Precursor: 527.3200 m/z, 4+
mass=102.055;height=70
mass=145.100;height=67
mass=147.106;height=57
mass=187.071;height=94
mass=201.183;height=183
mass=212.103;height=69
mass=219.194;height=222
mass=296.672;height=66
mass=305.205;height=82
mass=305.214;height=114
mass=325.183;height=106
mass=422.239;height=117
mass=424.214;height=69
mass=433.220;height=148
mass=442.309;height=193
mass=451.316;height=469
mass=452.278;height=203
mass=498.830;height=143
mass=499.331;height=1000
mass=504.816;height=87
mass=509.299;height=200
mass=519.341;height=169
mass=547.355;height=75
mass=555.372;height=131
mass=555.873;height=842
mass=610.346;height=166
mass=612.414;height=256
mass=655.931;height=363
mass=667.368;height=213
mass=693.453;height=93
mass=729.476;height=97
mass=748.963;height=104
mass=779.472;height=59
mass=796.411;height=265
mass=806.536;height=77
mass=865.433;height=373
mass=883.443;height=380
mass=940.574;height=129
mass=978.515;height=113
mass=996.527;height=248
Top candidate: [iTRAQ8plex]-FGTGESLLNK[iTRAQ8plex]K[iTRAQ8plex]
Estimated confidence: near certain
Precursor error: -4.9 ppm; Measured neutral mass: 2105.251 Da
Matched peaks:
m/z 102.055: imm E
m/z 187.071: int. GE
m/z 305.214: tag ion
m/z 442.309: y2^2
m/z 451.316: y1
m/z 452.278: b1
m/z 499.331: y3^2
m/z 509.299: b2
m/z 547.355: y4-NH3^2
m/z 555.873: y4^2
m/z 610.346: b3
m/z 612.414: y5^2
m/z 655.931: y6^2
m/z 667.368: b4
m/z 748.963: y8^2
m/z 796.411: b5
m/z 865.433: b6-H2O
m/z 883.443: b6
m/z 978.515: b7-H2O
m/z 996.527: b7

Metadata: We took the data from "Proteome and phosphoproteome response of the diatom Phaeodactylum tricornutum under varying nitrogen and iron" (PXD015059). The sample was taken from Phaeodactylum tricornutum. The instrument in this experiment was LTQ Orbitrap Velos.